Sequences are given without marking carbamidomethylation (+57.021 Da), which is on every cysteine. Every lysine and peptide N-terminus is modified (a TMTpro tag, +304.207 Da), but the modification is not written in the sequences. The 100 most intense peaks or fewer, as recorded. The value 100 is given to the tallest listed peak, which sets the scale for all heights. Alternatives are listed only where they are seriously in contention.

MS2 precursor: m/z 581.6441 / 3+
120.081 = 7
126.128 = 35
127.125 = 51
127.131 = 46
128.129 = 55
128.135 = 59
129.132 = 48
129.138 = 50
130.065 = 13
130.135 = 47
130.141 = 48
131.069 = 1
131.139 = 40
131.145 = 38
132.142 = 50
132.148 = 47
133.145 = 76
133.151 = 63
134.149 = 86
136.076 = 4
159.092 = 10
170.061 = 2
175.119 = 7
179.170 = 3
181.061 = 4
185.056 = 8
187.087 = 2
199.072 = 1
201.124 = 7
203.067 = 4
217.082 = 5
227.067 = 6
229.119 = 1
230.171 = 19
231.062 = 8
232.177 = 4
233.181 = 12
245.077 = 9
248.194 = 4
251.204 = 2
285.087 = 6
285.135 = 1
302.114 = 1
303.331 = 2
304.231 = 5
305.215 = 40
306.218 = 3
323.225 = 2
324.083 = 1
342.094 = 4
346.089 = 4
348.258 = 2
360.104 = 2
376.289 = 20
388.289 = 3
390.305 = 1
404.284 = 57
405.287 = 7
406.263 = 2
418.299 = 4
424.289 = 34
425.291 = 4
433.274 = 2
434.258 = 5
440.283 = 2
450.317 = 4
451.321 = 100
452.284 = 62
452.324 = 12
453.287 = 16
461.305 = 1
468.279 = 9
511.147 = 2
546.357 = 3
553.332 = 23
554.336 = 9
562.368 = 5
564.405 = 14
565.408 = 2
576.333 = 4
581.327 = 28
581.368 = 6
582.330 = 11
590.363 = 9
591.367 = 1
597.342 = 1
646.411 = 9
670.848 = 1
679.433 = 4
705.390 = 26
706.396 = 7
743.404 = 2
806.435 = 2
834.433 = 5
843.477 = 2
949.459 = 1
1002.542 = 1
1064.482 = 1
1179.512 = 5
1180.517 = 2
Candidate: VWDEDDDIK [99%]
Mods: only the fixed ones
Molecular formula: C65[13C]14H121N13[15N]4O26
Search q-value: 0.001
Order not shown by the fragments: none
Assignments:
126.128  reporter
127.125  reporter
127.131  reporter
128.129  reporter
128.135  reporter
129.132  reporter
129.138  reporter
130.135  reporter
130.141  reporter
131.139  reporter
131.145  reporter
132.142  reporter
132.148  reporter
133.145  reporter
133.151  reporter
134.149  reporter
159.092  imm(W)
201.124  int(DI-28)
203.067  int(DD-28)
217.082  int(DE-28)
227.067  int(DE-18)
229.119  int(DI)
231.062  int(DD)
245.077  int(DE)
302.114  int(WD)
305.215  cleaved tag
306.218  cleaved tag isotope
342.094  int(DED-18)
346.089  int(DDD)
360.104  int(DED)
376.289  a1
404.284  b1
405.287  b1 isotope
451.321  y1
452.324  y1 isotope
562.368  a2
564.405  y2
565.408  y2 isotope
590.363  b2
591.367  b2 isotope
679.433  y3
705.390  b3
706.396  b3 isotope
806.435  a4
834.433  b4
949.459  b5
1064.482  b6
1179.512  b7
1180.517  b7 isotope

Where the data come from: Organism: Rattus norvegicus. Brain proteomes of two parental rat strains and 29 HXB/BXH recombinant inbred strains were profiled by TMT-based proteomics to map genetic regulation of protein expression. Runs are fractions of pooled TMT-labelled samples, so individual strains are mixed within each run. Sample details: material: whole brain. Proteins were proteolysed with trypsin. Instrument: Orbitrap Fusion (fragmentation by HCD).